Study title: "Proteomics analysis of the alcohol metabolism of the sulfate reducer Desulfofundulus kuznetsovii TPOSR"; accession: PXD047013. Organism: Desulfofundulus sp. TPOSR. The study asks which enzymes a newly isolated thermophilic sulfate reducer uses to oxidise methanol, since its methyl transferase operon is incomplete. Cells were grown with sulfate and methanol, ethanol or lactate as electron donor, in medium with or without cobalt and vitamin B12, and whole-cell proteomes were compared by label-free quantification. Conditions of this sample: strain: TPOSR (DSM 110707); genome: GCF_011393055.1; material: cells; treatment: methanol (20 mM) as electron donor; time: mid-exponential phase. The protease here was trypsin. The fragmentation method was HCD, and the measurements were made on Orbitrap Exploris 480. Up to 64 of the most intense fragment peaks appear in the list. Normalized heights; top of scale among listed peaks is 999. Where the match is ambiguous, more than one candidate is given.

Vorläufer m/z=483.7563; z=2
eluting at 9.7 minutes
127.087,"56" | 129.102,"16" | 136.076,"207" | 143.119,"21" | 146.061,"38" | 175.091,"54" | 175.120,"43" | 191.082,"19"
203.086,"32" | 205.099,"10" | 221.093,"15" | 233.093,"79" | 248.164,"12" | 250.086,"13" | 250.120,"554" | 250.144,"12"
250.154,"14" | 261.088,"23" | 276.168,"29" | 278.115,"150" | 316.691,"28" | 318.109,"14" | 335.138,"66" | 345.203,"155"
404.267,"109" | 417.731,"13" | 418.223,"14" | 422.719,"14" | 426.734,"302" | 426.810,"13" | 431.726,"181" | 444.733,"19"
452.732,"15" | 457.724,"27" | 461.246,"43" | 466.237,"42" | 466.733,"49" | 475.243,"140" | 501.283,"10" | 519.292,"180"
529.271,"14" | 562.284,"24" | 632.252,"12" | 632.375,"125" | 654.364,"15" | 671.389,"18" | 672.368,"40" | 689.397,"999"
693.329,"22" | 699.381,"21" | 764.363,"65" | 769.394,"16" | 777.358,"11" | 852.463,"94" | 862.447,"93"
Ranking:
#1 NYGLDKTR [99%]
Calculated monoisotopic mass: 965.4930 Da
Intensity explained: 76%
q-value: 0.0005
Source protein: Quinone-modifying oxidoreductase subunit QmoA (SAMN02745219_03059, A0A1M6L541)
Neutral mass: 965.498 Da
Residues whose order the peaks leave open: none
Annotation:
127.087,"56" "n/a" | 129.102,"16" "n/a" | 136.076,"207" "imm. Y" | 143.119,"21" "n/a" | 146.061,"38" "n/a" | 175.091,"54" "n/a" | 175.120,"43" "y1" | 191.082,"19" "n/a"
203.086,"32" "n/a" | 205.099,"10" "n/a" | 221.093,"15" "internal-YG" | 233.093,"79" "n/a" | 248.164,"12" "n/a" | 250.086,"13" "n/a" | 250.120,"554" "a2" | 250.144,"12" "n/a"
250.154,"14" "n/a" | 261.088,"23" "b2-NH3" | 276.168,"29" "y2" | 278.115,"150" "b2" | 316.691,"28" "y5²⁺" | 318.109,"14" "b3-NH3" | 335.138,"66" "b3" | 345.203,"155" "y6²⁺"
404.267,"109" "y3" | 417.731,"13" "y7-H2O²⁺" | 418.223,"14" "y7-NH3²⁺" | 422.719,"14" "n/a" | 426.734,"302" "y7²⁺" | 426.810,"13" "n/a" | 431.726,"181" "n/a" | 444.733,"19" "n/a"
452.732,"15" "n/a" | 457.724,"27" "n/a" | 461.246,"43" "n/a" | 466.237,"42" "n/a" | 466.733,"49" "n/a" | 475.243,"140" "parent-NH3²⁺" | 501.283,"10" "y4-H2O" | 519.292,"180" "y4"
529.271,"14" "n/a" | 562.284,"24" "n/a" | 632.252,"12" "n/a" | 632.375,"125" "y5" | 654.364,"15" "n/a" | 671.389,"18" "y6-H2O" | 672.368,"40" "y6-NH3" | 689.397,"999" "y6"
693.329,"22" "n/a" | 699.381,"21" "n/a" | 764.363,"65" "n/a" | 769.394,"16" "n/a" | 777.358,"11" "n/a" | 852.463,"94" "y7" | 862.447,"93" "n/a"